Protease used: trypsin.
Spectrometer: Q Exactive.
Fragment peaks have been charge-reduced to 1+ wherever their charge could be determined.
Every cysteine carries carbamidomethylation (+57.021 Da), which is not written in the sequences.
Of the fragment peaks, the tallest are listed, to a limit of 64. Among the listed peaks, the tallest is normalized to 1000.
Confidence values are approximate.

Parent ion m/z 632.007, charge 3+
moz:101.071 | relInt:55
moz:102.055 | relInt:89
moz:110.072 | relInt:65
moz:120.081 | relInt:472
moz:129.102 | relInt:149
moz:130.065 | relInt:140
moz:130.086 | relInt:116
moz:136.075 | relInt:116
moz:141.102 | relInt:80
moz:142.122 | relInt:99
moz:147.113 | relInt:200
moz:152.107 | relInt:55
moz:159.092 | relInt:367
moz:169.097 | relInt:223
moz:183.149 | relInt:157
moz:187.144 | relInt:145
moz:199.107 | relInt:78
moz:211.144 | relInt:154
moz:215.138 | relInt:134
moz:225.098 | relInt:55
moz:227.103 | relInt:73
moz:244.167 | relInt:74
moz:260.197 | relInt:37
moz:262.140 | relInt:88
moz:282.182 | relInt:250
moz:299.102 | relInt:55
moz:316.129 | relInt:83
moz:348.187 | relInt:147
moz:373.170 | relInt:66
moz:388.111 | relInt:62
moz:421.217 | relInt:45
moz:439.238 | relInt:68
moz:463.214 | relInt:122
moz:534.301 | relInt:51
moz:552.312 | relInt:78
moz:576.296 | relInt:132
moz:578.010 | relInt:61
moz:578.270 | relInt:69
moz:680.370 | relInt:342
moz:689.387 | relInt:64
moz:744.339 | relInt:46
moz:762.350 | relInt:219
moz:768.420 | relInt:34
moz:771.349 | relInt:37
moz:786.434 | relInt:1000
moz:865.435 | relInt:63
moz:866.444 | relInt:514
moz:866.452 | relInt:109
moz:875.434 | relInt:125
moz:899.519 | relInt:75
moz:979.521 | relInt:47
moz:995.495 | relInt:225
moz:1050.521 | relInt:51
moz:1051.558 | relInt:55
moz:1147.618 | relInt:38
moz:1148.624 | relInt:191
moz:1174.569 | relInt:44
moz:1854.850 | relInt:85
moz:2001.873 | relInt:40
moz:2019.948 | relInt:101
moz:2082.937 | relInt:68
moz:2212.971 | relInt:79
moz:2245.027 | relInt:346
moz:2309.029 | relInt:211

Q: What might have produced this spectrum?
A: HSITLQWEIPLIDGGSK
Confidence: very strong

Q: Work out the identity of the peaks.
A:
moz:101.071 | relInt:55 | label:Imm-Q
moz:102.055 | relInt:89 | label:Imm-E
moz:110.072 | relInt:65 | label:Imm-H
moz:120.081 | relInt:472 | label:?
moz:129.102 | relInt:149 | label:y1-18
moz:130.065 | relInt:140 | label:?
moz:130.086 | relInt:116 | label:y1-17
moz:136.075 | relInt:116 | label:?
moz:141.102 | relInt:80 | label:?
moz:142.122 | relInt:99 | label:?
moz:147.113 | relInt:200 | label:y1
moz:152.107 | relInt:55 | label:?
moz:159.092 | relInt:367 | label:Imm-W
moz:169.097 | relInt:223 | label:?
moz:183.149 | relInt:157 | label:?
moz:187.144 | relInt:145 | label:?
moz:199.107 | relInt:78 | label:?
moz:211.144 | relInt:154 | label:?
moz:215.138 | relInt:134 | label:?
moz:225.098 | relInt:55 | label:b2
moz:227.103 | relInt:73 | label:?
moz:244.167 | relInt:74 | label:?
moz:260.197 | relInt:37 | label:?
moz:262.140 | relInt:88 | label:?
moz:282.182 | relInt:250 | label:?
moz:299.102 | relInt:55 | label:?
moz:316.129 | relInt:83 | label:?
moz:348.187 | relInt:147 | label:y4
moz:373.170 | relInt:66 | label:?
moz:388.111 | relInt:62 | label:?
moz:421.217 | relInt:45 | label:b4-18
moz:439.238 | relInt:68 | label:?
moz:463.214 | relInt:122 | label:y5
moz:534.301 | relInt:51 | label:b5-18
moz:552.312 | relInt:78 | label:b5
moz:576.296 | relInt:132 | label:y6
moz:578.010 | relInt:61 | label:?
moz:578.270 | relInt:69 | label:?
moz:680.370 | relInt:342 | label:b6
moz:689.387 | relInt:64 | label:y7
moz:744.339 | relInt:46 | label:?
moz:762.350 | relInt:219 | label:?
moz:768.420 | relInt:34 | label:y8-18
moz:771.349 | relInt:37 | label:?
moz:786.434 | relInt:1000 | label:y8
moz:865.435 | relInt:63 | label:?
moz:866.444 | relInt:514 | label:?
moz:866.452 | relInt:109 | label:b7
moz:875.434 | relInt:125 | label:?
moz:899.519 | relInt:75 | label:y9
moz:979.521 | relInt:47 | label:?
moz:995.495 | relInt:225 | label:b8
moz:1050.521 | relInt:51 | label:?
moz:1051.558 | relInt:55 | label:?
moz:1147.618 | relInt:38 | label:?
moz:1148.624 | relInt:191 | label:?
moz:1174.569 | relInt:44 | label:?
moz:1854.850 | relInt:85 | label:?
moz:2001.873 | relInt:40 | label:?
moz:2019.948 | relInt:101 | label:?
moz:2082.937 | relInt:68 | label:?
moz:2212.971 | relInt:79 | label:?
moz:2245.027 | relInt:346 | label:?
moz:2309.029 | relInt:211 | label:?

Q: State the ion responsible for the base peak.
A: Ion: y8. m/z: 786.434. Corresponds to the last 8 residues (PLIDGGSK), charge 1+.

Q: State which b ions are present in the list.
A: b2, b5, b6, b7 and b8.